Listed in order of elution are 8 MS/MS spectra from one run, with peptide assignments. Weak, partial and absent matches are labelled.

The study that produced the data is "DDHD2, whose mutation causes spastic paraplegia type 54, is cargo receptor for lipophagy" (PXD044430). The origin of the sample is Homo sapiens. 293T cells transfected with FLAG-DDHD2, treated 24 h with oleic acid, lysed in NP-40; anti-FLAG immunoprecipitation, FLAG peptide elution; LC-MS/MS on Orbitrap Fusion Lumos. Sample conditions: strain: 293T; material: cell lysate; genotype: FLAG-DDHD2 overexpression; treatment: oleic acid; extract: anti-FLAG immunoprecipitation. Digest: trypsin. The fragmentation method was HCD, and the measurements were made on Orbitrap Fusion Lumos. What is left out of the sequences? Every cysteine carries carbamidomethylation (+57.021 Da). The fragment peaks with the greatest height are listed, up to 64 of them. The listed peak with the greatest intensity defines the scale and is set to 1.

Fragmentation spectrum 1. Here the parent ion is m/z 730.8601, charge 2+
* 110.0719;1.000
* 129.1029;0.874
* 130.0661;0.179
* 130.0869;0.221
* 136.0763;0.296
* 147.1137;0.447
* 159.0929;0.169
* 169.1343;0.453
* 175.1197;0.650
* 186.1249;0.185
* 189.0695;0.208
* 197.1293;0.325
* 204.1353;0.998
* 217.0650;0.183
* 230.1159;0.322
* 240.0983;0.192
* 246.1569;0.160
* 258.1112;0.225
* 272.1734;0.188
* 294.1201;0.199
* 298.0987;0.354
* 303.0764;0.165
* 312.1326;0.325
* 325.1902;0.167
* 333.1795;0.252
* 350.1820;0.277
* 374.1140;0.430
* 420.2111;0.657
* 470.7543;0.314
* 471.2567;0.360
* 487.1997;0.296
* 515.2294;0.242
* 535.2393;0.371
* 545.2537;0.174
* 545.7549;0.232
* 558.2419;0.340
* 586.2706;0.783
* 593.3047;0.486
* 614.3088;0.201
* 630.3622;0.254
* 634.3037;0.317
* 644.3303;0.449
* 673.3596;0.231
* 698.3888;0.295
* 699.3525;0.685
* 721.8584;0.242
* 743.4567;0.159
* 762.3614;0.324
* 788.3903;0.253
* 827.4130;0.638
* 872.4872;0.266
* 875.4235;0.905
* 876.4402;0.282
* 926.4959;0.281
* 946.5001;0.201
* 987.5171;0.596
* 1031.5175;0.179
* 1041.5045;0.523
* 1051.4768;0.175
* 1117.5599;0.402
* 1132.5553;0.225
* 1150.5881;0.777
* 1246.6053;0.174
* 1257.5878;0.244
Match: M(+15.99)S(-18.01)NALAIQVDSEGK
Match confidence: 85%
Modified residues: oxidation on M1 and dehydration on S2
Elemental formula: C60H101N17O23S
Calculated mass: 1459.6977 Da
Share of listed intensity explained: 40%
Protein match: SNW domain-containing protein 1 (SNW1, Q13573)
Neutral mass: 1459.706 Da
Peak annotations:
  204.1353 y2
  129.1029 y1-H2O
  586.2706 b6
  699.3525 b7
  420.2111 y4
  827.4130 b8
  1041.5045 b10
  147.1137 y1
  535.2393 y5
  762.3614 y7
  634.3037 y6
  926.4959 b9
  333.1795 y3
  1257.5878 b12
  515.2294 b5
  721.8584 parent-H2O^2
  130.0869 y1-NH3
  189.0695 a2
  614.3088 y12-NH3^2
  946.5001 y9
  186.1249 y2-H2O
  217.0650 b2

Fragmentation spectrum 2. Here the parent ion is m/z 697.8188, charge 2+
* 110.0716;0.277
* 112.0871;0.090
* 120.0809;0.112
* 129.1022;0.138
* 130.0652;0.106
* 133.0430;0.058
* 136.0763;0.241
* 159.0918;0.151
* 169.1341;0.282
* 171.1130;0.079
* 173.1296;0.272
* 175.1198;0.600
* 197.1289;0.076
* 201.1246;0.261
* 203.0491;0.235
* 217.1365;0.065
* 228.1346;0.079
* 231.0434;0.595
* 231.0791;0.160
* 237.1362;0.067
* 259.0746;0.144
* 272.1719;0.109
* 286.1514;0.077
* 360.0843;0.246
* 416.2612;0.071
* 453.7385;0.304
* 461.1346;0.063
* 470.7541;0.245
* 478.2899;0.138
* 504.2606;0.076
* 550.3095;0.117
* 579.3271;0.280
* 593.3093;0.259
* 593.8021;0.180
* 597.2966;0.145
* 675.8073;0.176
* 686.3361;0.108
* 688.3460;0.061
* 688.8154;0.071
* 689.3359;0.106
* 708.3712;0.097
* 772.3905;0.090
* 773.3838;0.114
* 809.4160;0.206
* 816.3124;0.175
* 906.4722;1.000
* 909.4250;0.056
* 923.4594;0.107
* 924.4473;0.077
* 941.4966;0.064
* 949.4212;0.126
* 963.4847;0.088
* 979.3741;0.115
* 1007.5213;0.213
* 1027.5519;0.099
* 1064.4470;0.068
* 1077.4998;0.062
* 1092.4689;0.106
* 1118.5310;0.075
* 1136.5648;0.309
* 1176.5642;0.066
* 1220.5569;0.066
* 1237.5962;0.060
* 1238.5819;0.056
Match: M(+15.99)E(-18.01)ETPTEYLQR
Match confidence: 90%
Modified residues: oxidation on M1 and dehydration on E2
Elemental formula: C59H91N15O22S
Calculated mass: 1393.6184 Da
Share of listed intensity explained: 42%
Protein match: ATP-binding cassette sub-family F member 1 (ABCF1, Q8NE71)
Neutral mass: 1393.623 Da
Peak annotations:
  906.4722 y7
  175.1198 y1
  1136.5648 y9
  453.7385 y7^2
  579.3271 y4
  136.0763 imm(Y)
  1007.5213 y8
  809.4160 y6
  816.3124 b7
  231.0791 a2
  259.0746 b2
  979.3741 b8
  1092.4689 b9
  708.3712 y5
  112.0871 imm(R-NH3)
  286.1514 y2-NH3
  504.2606 y8^2
  416.2612 y3
  688.8154 parent-H2O^2

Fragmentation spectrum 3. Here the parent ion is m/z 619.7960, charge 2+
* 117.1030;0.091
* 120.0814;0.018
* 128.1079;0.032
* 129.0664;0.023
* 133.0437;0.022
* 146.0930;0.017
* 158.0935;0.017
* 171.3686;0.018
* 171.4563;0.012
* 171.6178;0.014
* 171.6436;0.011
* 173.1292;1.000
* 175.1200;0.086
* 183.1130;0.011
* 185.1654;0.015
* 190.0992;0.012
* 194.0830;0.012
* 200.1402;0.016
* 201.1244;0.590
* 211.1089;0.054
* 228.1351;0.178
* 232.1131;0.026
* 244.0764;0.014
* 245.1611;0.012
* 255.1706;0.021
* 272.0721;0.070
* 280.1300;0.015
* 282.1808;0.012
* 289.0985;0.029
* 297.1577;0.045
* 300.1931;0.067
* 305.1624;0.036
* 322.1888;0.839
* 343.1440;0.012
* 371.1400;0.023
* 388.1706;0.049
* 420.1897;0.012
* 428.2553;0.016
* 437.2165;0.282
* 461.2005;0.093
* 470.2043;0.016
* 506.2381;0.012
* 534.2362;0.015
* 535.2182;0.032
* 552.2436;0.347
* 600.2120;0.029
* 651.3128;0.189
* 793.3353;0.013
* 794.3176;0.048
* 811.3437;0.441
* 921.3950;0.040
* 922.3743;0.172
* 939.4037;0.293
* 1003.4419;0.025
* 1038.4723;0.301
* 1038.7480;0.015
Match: SIVQCVN(+0.98)DFR
Match confidence: 99%
Modified residues: deamidation on N7
Elemental formula: C52H83N15O18S
Calculated mass: 1237.5761 Da
Share of listed intensity explained: 88%
Protein match: Triacylglycerol hydrolase DDHD2 (DDHD2, O94830)
Neutral mass: 1237.577 Da
Peak annotations:
  173.1292 a2
  322.1888 y2
  201.1244 b2
  811.3437 y6
  552.2436 y4
  1038.4723 y8
  939.4037 y7
  437.2165 y3
  651.3128 y5
  228.1351 int VQ
  922.3743 y7-NH3
  461.2005 y7-H2O^2
  175.1200 y1
  300.1931 b3
  794.3176 y6-NH3
  921.3950 y7-H2O
  305.1624 y2-NH3
  535.2182 y4-NH3
  289.0985 int QC
  133.0437 imm(C(cam))
  120.0814 imm(F)
  158.0935 y1-NH3
  470.2043 y7^2
  200.1402 int VQ-CO
  428.2553 b4
  534.2362 y4-H2O
  793.3353 y6-H2O
  282.1808 b3-H2O
  420.1897 y3-NH3
  183.1130 b2-H2O

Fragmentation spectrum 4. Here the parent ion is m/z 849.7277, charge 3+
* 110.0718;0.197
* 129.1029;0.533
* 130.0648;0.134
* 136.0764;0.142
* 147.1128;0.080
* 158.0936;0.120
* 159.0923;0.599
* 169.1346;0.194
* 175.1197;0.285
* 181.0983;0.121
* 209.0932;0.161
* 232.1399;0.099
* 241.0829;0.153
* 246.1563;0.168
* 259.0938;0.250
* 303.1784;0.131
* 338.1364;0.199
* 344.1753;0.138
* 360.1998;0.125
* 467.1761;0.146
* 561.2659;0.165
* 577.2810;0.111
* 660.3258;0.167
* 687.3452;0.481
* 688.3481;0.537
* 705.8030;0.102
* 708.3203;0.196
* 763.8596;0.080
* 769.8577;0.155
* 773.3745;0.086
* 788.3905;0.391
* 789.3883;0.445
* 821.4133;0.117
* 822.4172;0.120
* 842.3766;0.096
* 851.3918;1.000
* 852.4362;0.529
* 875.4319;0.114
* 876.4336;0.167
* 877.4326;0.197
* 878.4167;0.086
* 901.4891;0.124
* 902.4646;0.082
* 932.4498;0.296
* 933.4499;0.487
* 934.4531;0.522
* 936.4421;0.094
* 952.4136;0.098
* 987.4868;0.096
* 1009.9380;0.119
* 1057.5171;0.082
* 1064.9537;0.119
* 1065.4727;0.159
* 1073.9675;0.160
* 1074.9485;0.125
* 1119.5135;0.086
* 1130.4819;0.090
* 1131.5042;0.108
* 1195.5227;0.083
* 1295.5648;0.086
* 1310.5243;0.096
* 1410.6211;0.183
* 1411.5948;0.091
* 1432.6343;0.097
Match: LM(+15.99)VHYQPVAGSDDWGSTPTEQGR
Match confidence: 90%
Modified residues: oxidation on M2
Elemental formula: C109H163N31O38S
Calculated mass: 2546.1496 Da
Share of listed intensity explained: 25%
Protein match: Triacylglycerol hydrolase DDHD2 (DDHD2, O94830)
Neutral mass: 2546.161 Da
Peak annotations:
  159.0923 imm(W)
  687.3452 y6
  788.3905 b6
  932.4498 y9
  175.1197 y1
  110.0718 imm(H)
  660.3258 b5
  136.0764 imm(Y)
  344.1753 y6^2
  360.1998 b3
  158.0936 y1-NH3
  875.4319 y8
  232.1399 y2

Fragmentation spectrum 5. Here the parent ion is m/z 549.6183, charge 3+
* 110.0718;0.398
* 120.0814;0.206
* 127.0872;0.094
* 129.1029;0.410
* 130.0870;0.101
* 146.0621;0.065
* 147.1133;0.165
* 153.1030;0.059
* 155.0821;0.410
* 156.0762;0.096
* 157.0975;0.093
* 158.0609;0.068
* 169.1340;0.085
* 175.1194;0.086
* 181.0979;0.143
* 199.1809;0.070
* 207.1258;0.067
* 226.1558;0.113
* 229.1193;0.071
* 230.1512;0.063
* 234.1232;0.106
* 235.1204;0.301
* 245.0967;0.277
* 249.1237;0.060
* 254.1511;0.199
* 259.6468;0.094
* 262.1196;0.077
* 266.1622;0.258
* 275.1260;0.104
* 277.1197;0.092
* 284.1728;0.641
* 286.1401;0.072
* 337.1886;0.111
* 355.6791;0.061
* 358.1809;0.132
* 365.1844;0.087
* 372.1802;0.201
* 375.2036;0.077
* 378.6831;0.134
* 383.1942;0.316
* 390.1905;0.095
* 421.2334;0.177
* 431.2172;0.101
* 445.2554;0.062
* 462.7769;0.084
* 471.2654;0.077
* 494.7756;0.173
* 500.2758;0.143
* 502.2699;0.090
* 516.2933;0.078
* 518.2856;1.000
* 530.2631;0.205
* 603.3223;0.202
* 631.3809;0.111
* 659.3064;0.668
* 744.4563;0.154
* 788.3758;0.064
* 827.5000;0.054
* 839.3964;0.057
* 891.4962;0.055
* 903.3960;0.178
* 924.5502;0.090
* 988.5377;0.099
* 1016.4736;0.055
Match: PGVEFEPM(+15.99)LIPHHK
Match confidence: 99%
Modified residues: oxidation on M8
Elemental formula: C76H115N19O20S
Calculated mass: 1645.8286 Da
Share of listed intensity explained: 80%
Protein match: Triacylglycerol hydrolase DDHD2 (DDHD2, O94830)
Neutral mass: 1645.833 Da
Peak annotations:
  518.2856 y4
  659.3064 b6
  284.1728 y2
  155.0821 b2
  129.1029 y1-H2O
  110.0718 imm(H)
  383.1942 b4
  235.1204 int PH
  245.0967 int PM(+15.99)
  266.1622 y2-H2O
  120.0814 imm(F)
  530.2631 b5
  372.1802 int PHH
  254.1511 b3
  903.3960 b8
  421.2334 y3
  494.7756 y8^2
  147.1133 y1
  744.4563 y6
  500.2758 y4-H2O
  358.1809 int PM(+15.99)L
  226.1558 a3
  275.1260 int HH
  130.0870 y1-NH3
  988.5377 y8
  127.0872 a2
  259.6468 y4^2
  157.0975 int GV
  277.1197 int EF
  502.2699 a5
  924.5502 y8-CH4SO
  365.1844 b4-H2O
  462.7769 y8-CH4SO^2
  471.2654 int PM(+15.99)LI
  286.1401 int GVE
  229.1193 int VE
  207.1258 int PH-CO
  249.1237 int EF-CO
  839.3964 b8-CH4SO
  1016.4736 b9
  891.4962 y7

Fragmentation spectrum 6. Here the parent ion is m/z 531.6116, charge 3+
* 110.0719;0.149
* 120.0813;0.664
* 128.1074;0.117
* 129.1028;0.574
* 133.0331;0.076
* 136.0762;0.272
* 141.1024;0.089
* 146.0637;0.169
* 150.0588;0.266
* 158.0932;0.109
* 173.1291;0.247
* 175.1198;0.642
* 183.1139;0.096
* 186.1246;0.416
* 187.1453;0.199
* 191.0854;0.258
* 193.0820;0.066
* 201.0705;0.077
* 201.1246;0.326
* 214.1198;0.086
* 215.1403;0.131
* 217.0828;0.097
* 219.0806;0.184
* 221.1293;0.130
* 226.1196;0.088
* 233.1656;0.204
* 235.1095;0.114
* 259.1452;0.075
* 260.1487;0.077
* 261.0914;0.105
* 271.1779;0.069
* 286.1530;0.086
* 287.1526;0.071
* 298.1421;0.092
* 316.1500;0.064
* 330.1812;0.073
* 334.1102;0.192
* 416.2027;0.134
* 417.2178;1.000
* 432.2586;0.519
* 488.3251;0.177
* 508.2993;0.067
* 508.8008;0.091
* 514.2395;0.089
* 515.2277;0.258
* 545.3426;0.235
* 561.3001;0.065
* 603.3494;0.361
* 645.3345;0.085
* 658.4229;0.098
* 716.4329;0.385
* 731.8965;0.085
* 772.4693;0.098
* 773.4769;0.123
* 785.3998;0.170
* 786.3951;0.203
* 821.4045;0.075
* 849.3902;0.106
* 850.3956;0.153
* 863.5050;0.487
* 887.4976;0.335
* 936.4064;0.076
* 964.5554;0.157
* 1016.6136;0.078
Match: MSMDLKN(+0.98)NLLGSLR
Match confidence: 95%
Alternatives: MSMDLKNN(+0.98)LLGSLR (5%)
Modified residues: deamidation on N7
Elemental formula: C66H117N19O22S2
Calculated mass: 1591.8062 Da
Share of listed intensity explained: 23%
Protein match: Triacylglycerol hydrolase DDHD2 (DDHD2, O94830)
Neutral mass: 1591.813 Da
Peak annotations (top candidate):
  175.1198 y1
  432.2586 y4
  887.4976 y8
  191.0854 a2
  545.3426 y5
  334.1102 int SMD
  219.0806 b2
  158.0932 y1-NH3
  772.4693 y7
  658.4229 y6
  201.0705 b2-H2O
  271.1779 y2-NH3
  508.2993 y9^2

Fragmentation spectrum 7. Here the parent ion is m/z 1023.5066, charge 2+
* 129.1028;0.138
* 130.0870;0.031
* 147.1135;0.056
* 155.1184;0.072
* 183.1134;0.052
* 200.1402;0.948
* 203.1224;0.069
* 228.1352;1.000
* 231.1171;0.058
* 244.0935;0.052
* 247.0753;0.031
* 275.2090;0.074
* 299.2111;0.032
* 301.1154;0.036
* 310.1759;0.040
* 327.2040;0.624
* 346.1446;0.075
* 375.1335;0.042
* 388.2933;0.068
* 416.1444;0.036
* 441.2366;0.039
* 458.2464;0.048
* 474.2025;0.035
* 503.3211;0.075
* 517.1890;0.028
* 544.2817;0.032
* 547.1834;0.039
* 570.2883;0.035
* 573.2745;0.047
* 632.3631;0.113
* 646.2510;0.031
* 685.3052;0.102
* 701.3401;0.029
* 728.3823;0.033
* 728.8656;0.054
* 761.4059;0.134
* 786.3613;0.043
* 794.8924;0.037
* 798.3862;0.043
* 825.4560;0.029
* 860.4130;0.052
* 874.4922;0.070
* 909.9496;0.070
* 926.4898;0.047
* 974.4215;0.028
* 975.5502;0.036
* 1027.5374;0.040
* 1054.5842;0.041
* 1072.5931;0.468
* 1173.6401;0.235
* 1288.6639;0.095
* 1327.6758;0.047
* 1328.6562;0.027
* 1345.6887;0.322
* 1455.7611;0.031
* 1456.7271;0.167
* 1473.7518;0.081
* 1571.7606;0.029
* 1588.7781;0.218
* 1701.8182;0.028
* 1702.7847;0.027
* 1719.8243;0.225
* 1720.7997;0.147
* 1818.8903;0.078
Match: NIVMDQGDTPTLEEDLKK
Match confidence: 99%
Modified residues: none
Elemental formula: C86H144N22O33S
Calculated mass: 2044.9987 Da
Share of listed intensity explained: 89%
Protein match: Triacylglycerol hydrolase DDHD2 (DDHD2, O94830)
Neutral mass: 2044.999 Da
Peak annotations:
  228.1352 b2
  200.1402 a2
  327.2040 b3
  1072.5931 y9
  1345.6887 y12
  1173.6401 y10
  1719.8243 y15
  1588.7781 y14
  1456.7271 y13-NH3
  129.1028 y1-H2O
  761.4059 y6
  632.3631 y5
  685.3052 int PTLEED
  1288.6639 y11
  1473.7518 y13
  1818.8903 y16
  503.3211 y4
  346.1446 int VMD
  275.2090 y2
  909.9496 y16^2
  874.4922 y7
  203.1224 int VM-CO
  388.2933 y3
  231.1171 int VM
  147.1135 y1
  728.8656 y13-NH3^2
  860.4130 y15^2
  244.0935 int DQ
  458.2464 b4
  1327.6758 y12-H2O
  573.2745 b5
  375.1335 int MDQ
  1054.5842 y9-H2O
  310.1759 b3-NH3
  441.2366 int PTLE
  794.8924 y14^2
  416.1444 int DQGD
  301.1154 int DQG
  474.2025 int VMDQ
  299.2111 a3
  247.0753 int MD
  130.0870 y1-NH3
  1571.7606 y14-NH3
  974.4215 b9
  1701.8182 y15-H2O
  1328.6562 y12-NH3
  1702.7847 y15-NH3

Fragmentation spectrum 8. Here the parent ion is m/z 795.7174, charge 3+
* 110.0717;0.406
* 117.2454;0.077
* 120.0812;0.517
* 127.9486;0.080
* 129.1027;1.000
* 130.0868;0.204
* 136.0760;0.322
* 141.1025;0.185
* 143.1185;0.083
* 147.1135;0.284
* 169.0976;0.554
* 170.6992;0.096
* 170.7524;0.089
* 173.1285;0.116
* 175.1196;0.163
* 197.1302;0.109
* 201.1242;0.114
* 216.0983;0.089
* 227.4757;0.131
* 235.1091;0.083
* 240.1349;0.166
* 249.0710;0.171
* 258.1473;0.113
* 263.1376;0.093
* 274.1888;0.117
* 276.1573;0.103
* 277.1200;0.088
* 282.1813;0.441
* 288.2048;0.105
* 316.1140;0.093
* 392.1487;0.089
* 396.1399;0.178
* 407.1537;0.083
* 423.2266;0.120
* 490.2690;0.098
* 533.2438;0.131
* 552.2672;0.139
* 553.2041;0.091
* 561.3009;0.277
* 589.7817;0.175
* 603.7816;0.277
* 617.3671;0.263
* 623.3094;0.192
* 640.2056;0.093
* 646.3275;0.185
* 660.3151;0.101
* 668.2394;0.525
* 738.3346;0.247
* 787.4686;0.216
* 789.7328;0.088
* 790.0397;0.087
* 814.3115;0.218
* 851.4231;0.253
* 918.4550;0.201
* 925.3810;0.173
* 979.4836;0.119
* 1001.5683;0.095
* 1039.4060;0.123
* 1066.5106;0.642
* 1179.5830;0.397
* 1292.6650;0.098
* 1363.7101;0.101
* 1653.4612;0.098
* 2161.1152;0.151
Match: M(+15.99)FFE(-18.01)DEKPALLSQIDAEFEK
Match confidence: 45%
Alternatives: M(+15.99)FFED(-18.01)EKPALLSQIDAEFEK (35%); M(+15.99)FFEDE(-18.01)KPALLSQIDAEFEK (5%)
Protein match: Cytoskeleton-associated protein 5 (CKAP5, Q14008)
Neutral mass: 2384.130 Da
Peak annotations (top candidate):
  129.1027 y1-H2O
  1066.5106 y9
  668.2394 b5
  120.0812 imm(F)
  282.1813 int PAL
  1179.5830 y10
  147.1135 y1
  603.7816 b10^2
  851.4231 y7
  738.3346 y6
  130.0868 y1-NH3
  623.3094 y5
  925.3810 b7
  552.2672 y4
  423.2266 y3
  979.4836 y8
  258.1473 y2-H2O
  276.1573 y2
  1363.7101 y12
  660.3151 b11^2
  1292.6650 y11
  316.1140 int DAE
  553.2041 b4
  790.0397 parent-NH3^3